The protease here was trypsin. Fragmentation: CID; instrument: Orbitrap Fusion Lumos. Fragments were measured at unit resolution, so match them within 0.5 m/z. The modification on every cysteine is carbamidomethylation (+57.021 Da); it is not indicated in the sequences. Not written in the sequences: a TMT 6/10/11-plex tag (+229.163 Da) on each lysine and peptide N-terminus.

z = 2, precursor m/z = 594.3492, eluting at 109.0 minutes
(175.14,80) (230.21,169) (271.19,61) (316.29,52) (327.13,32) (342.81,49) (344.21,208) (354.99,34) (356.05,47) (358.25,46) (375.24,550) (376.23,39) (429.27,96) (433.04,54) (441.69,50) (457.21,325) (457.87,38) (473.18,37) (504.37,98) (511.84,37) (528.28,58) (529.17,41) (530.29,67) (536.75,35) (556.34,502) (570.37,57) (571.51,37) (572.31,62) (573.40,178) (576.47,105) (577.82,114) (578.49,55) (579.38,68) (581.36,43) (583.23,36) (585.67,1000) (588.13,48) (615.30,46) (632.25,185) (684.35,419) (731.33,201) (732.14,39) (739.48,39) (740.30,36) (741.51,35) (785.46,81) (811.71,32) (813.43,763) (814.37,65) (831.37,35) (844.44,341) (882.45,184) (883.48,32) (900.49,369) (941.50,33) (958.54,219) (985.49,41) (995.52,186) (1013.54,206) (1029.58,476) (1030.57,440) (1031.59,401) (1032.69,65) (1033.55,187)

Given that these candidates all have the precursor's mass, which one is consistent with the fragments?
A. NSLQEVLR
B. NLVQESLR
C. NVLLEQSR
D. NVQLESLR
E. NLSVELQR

(B)

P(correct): 0.99
Labelled peaks:
y1	175.14
y2-NH3	271.19
a1	316.29
b1	344.21
y3-NH3	358.25
y3	375.24
y3 M+1	376.23
a2	429.27
b2	457.21
y4	504.37
a3	528.28
b3	556.34
precursor-H2O++	585.67
y5-NH3	615.30
y5	632.25
b4	684.35
y6	731.33
y6 M+1	732.14
a5	785.46
b5	813.43
b5 M+1	814.37
y7	844.44
b6-H2O	882.45
b6	900.49
b7-H2O	995.52
b7	1013.54